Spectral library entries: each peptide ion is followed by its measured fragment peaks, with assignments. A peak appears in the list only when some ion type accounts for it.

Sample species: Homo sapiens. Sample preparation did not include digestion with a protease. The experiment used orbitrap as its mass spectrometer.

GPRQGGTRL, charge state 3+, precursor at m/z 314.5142
  70.066 809 [immonium P]
  84.045 145 [immonium Q-NH3]
  86.097 492 [immonium L/I]
  101.072 70 [immonium Q]
  112.087 102 [immonium R-NH3]
  132.102 49 [y1]
  155.080 64 [b2]
  156.095 37 [b3(2+)]
  211.611 47 [b4-NH3(2+)]
  240.121 45 [b5-NH3(2+)]
  254.162 122 [int. PR]
  271.179 66 [y2-NH3]
  288.203 68 [y2]
  311.182 105 [b3]
  385.225 44 [y7-H2O(2+)]
  389.250 233 [y3]
  422.214 44 [b4-NH3]
  428.261 104 [y4-H2O]
  446.272 363 [y4]
  479.238 37 [b5-NH3]
  503.293 348 [y5]
  614.323 106 [y6-NH3]
  770.426 595 [y7-NH3]
  787.452 666 [y7]
  867.479 999 [y8-NH3]
  884.503 593 [y8]
Reliability: confident

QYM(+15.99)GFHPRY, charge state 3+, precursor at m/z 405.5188
  84.044 136 [immonium Q-NH3]
  101.071 48 [a1]
  110.072 557 [immonium H]
  120.081 191 [immonium F]
  136.076 425 [immonium Y]
  182.081 21 [y1]
  254.161 98 [int. PR]
  274.118 32 [b2-H2O]
  338.182 39 [y2]
  342.156 34 [int. GFH]
  418.206 28 [y3-NH3]
  422.136 41 [b3-NH3]
  435.236 999 [y3]
  478.173 38 [b4-H2O]
  572.292 449 [y4]
  625.243 56 [b5-H2O]
  719.362 19 [y5]
  776.378 200 [y6]
  859.419 242 [y7-CH4SO]
  923.415 77 [y7]
  1033.461 32 [b8]
Reliability: confident

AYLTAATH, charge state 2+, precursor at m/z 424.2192
  110.072 88 [immonium H]
  136.076 719 [immonium Y]
  156.077 468 [y1]
  173.092 35 [int. TA]
  187.145 29 [int. LT-CO]
  197.128 48 [int. LT-H2O]
  207.113 999 [a2]
  215.139 146 [int. LT]
  235.108 447 [b2]
  239.114 68 [y2-H2O]
  244.128 16 [int. TAA]
  257.124 259 [y2]
  298.164 45 [y6-H2O(2+)]
  310.151 17 [y3-H2O]
  328.162 150 [y3]
  345.177 30 [int. TAAT]
  348.192 16 [b3]
  357.211 18 [int. LTAA]
  381.187 25 [y4-H2O]
  399.198 186 [y4]
  482.234 62 [y5-H2O]
  500.246 484 [y5]
  595.320 138 [y6-H2O]
  613.330 502 [y6]
  758.384 56 [y7-H2O]
  776.393 22 [y7]
Reliability: confident

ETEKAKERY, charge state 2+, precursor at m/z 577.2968
  84.045 57 [immonium E-H2O]
  84.081 177 [immonium K-NH3]
  102.054 38 [a1]
  203.103 34 [a2]
  213.086 53 [b2-H2O]
  338.184 58 [y2]
  512.772 57 [y8(2+)]
  541.255 56 [b5-H2O]
  568.792 76 [prec-NH3(2+)]
  595.318 199 [y4]
  666.353 333 [y5]
  794.447 97 [y6]
  923.498 70 [y7]
  972.511 426 [b8]
  1153.583 999 [prec]
Reliability: confident

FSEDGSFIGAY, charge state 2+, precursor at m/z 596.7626
  86.097 283 [immonium L/I]
  101.071 55 [int. GA-CO]
  120.081 214 [immonium F]
  129.066 63 [int. GA]
  136.075 437 [immonium Y]
  171.113 35 [int. IG]
  182.081 999 [y1]
  207.112 54 [a2]
  217.099 15 [b2-H2O]
  233.165 39 [int. FI-CO]
  235.107 58 [b2]
  242.149 17 [int. IGA]
  253.118 124 [y2]
  261.160 32 [int. FI]
  292.128 35 [y3-H2O]
  310.139 39 [y3]
  318.183 11 [int. FIG]
  332.107 21 [int. SED]
  346.139 22 [b3-H2O]
  423.220 11 [y4]
  479.179 20 [b4]
  518.188 51 [b5-H2O]
  605.221 72 [b6-H2O]
  623.229 37 [b6]
  742.298 16 [a7]
  752.290 116 [b7-H2O]
  770.300 73 [b7]
  922.389 21 [b9-H2O]
Reliability: confident

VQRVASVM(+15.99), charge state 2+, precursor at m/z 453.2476
  72.081 567 [immonium V]
  84.045 54 [immonium Q-NH3]
  102.055 40 [y1-CH4SO]
  112.087 79 [immonium R-NH3]
  166.053 999 [y1]
  201.124 33 [y2-CH4SO]
  228.135 24 [b2]
  265.122 124 [y2]
  288.154 26 [y3-CH4SO]
  384.237 72 [b3]
  483.302 33 [b4]
  526.345 43 [a5]
  554.342 148 [b5]
  613.375 51 [a6]
  614.364 87 [y6-CH4SO]
  623.356 206 [b6-H2O]
  641.372 369 [b6]
  678.354 33 [y6]
  712.443 474 [a7]
  740.437 355 [b7]
Reliability: confident